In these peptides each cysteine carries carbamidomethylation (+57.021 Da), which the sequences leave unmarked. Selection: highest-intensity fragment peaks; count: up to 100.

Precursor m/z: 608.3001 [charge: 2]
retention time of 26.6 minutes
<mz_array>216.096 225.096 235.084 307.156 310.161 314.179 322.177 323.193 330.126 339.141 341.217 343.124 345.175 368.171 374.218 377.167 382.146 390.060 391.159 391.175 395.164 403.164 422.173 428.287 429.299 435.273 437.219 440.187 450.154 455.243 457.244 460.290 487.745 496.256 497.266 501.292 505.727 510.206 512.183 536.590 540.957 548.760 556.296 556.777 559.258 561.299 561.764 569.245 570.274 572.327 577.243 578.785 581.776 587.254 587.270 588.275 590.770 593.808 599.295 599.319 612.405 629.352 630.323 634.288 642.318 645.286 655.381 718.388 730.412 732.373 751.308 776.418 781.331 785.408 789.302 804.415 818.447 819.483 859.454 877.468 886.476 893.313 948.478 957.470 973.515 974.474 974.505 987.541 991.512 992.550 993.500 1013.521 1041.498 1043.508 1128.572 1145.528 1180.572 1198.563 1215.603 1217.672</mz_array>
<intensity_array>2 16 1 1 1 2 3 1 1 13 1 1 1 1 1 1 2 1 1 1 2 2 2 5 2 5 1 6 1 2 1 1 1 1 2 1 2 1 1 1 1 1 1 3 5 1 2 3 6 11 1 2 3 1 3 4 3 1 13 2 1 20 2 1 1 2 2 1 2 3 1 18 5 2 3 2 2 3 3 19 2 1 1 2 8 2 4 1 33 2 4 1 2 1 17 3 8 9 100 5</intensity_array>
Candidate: SHNTFGHLFR
Estimated confidence: 0.90
Chemical formula: C55H78N18O14; Calculated monoisotopic mass: 1214.5945 Da; Error: -7.3 ppm; Bond coverage: 8 of 9; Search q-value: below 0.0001; Source protein: Chorismate synthase (aroC, B8H3W7); Location: 2-11; Protein's organism: Caulobacter vibrioides; Measured neutral mass: 1214.586 Da; Residues the ladder does not order: L8-F9
What each peak is: internal NT 216.096; b2 225.096; b3 339.141; b7(2+) 391.175; b4-18 422.173; y3 435.273; b4 440.187; internal FGHL 455.243; y8-17(2+) 487.745; y8(2+) 496.256; a5 559.258; b5-18 569.245; y4 572.327; b5 587.254; p-18(2+) 599.295; y5 629.352; y6 776.418; b7 781.331; y7-18 859.454; y7 877.468; y8-18 973.515; y8-17 974.474; y8 991.512; b9 1041.498; y9 1128.572; p 1215.603

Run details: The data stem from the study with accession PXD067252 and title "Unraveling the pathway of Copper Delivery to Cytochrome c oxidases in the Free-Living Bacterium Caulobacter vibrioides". Taxonomy: Caulobacter vibrioides NA1000. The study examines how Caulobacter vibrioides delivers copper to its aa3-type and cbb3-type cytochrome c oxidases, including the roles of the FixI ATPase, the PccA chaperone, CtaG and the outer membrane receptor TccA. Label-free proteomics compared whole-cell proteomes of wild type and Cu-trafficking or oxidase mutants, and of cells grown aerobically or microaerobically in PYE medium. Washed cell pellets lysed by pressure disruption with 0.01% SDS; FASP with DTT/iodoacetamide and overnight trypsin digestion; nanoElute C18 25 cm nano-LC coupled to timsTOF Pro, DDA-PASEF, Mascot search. Sample details: strain: NA1000; material: whole cells. Enzyme: trypsin. MS used: timsTOF Pro.